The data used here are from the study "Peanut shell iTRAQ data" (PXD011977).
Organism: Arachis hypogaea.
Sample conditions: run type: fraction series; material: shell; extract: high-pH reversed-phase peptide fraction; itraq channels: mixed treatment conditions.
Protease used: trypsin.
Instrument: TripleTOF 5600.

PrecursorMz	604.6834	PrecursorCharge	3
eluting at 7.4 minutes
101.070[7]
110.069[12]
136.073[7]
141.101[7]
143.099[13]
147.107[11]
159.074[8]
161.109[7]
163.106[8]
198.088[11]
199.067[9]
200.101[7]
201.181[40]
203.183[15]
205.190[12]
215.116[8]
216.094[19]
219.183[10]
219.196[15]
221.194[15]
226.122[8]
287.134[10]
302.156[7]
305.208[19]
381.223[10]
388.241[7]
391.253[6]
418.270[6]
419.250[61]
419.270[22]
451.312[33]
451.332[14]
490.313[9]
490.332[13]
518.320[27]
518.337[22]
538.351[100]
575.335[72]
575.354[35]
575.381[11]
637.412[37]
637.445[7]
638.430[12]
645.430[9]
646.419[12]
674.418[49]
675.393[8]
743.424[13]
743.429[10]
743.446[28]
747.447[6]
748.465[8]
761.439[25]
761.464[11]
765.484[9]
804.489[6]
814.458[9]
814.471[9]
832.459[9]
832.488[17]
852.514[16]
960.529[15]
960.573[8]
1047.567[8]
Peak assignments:
101.07 → imm Q
159.07 → SA internal
198.09 → QS-18 internal
200.10 → AQ internal
216.09 → QS internal
287.13 → SAQ internal
305.21 → whole tag
391.25 → a1
419.25 → b1
451.31 → y1
490.33 → a2
518.32 → b2
538.35 → y2
575.35 → b3
637.41 → y3
646.42 → a4
674.42 → b4
743.43 → b5-18
747.45 → y4-18
748.47 → y4-17
761.44 → b5
765.48 → y4
814.47 → b6-18
832.49 → b6
852.51 → y5
960.53 → b7
1047.57 → b8
Suggested sequence: [+304.2054]-NVGVSAQSQVSK[+304.2054]
Match confidence: firm
Modifications: an iTRAQ 8-plex tag on the N-terminus and an iTRAQ 8-plex tag on K12 | Elemental formula: C63[13C]14H134N22[15N]2O25 | Precursor mass error: -4.3 ppm | Intensity explained: 54% | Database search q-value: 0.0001 | Stretches of unproven order: none